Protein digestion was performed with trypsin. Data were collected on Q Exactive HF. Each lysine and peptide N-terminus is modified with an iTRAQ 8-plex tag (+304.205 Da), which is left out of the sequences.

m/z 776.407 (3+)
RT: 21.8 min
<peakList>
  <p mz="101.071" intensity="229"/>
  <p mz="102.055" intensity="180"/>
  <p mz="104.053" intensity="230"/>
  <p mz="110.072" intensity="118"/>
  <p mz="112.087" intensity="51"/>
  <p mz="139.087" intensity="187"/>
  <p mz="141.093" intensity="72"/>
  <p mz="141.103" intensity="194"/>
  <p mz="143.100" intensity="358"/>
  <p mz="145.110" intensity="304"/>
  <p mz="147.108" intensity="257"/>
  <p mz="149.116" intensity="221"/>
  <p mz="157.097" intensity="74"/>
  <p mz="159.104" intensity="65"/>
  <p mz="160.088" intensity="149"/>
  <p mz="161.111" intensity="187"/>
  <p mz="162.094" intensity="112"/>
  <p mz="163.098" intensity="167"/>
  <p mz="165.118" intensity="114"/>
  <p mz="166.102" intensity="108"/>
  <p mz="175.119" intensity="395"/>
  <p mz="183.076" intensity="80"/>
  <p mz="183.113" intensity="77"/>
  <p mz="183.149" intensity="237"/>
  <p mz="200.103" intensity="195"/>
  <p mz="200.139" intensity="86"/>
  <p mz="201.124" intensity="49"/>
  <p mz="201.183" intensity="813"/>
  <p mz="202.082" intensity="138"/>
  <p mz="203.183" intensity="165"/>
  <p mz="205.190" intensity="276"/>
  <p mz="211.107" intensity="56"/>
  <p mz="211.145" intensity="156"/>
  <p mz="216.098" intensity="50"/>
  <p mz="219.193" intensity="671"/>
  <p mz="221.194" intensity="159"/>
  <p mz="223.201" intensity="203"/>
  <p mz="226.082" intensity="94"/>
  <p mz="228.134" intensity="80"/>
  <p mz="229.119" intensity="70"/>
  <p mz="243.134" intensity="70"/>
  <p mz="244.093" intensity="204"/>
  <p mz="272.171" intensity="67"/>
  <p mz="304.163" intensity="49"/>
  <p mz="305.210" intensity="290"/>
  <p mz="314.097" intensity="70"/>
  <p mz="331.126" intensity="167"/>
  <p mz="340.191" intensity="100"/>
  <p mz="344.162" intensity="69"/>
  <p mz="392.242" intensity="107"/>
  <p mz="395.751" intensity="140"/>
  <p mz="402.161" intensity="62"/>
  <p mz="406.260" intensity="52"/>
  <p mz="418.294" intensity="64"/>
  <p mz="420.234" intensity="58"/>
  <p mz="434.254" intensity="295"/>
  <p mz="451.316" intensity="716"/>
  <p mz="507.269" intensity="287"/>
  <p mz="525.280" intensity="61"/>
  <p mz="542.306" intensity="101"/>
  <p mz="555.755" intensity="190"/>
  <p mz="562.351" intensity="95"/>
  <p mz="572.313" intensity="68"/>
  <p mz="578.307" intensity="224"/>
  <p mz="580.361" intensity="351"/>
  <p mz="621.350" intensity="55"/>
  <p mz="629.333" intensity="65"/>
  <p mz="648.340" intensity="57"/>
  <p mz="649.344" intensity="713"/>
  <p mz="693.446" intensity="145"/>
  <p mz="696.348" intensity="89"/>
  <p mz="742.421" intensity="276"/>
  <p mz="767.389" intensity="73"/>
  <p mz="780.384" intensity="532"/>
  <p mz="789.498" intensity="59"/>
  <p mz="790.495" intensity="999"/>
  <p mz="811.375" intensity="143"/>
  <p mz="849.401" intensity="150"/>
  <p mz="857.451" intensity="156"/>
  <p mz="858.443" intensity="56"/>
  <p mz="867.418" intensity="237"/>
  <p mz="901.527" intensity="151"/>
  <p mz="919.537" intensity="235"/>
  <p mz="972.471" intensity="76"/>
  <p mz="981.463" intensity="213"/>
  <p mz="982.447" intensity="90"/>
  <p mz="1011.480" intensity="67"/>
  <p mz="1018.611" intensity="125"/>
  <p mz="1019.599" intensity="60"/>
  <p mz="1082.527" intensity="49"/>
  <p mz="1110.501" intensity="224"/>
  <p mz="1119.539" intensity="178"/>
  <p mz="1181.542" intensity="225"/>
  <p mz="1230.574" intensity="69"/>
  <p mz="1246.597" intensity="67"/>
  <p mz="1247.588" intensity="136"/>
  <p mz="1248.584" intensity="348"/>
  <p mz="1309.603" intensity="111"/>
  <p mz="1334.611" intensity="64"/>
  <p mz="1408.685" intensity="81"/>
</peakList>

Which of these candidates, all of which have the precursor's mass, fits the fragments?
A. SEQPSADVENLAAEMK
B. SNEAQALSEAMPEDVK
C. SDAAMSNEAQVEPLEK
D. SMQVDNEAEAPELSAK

C

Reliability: 99%
Explained peaks: y1 (451.32), y2 (580.36), y3 (693.45), y4 (790.50), y4²⁺ (395.75), y5 (919.54), y6 (1018.61), b1 (392.24), b2 (507.27), b3 (578.31), b4 (649.34), b5 (780.38), b6 (867.42), b7 (981.46), b8 (1110.50), b9 (1181.54), b10 (1309.60), y2-H2O (562.35), y5-H2O (901.53), b6-H2O (849.40), a4 (621.35), internal SNE (331.13), internal SNEA (402.16), imm Q (101.07), imm E (102.06), imm M (104.05), intact tag (305.21)
Probably co-isolated: EFDDLSPAAQR (2+), giving y1 (175.12), y5 (542.31), y6 (629.33), b3 (696.35), y7 (742.42), b4 (811.38), y8 (857.45), y9 (972.47), y10 (1119.54)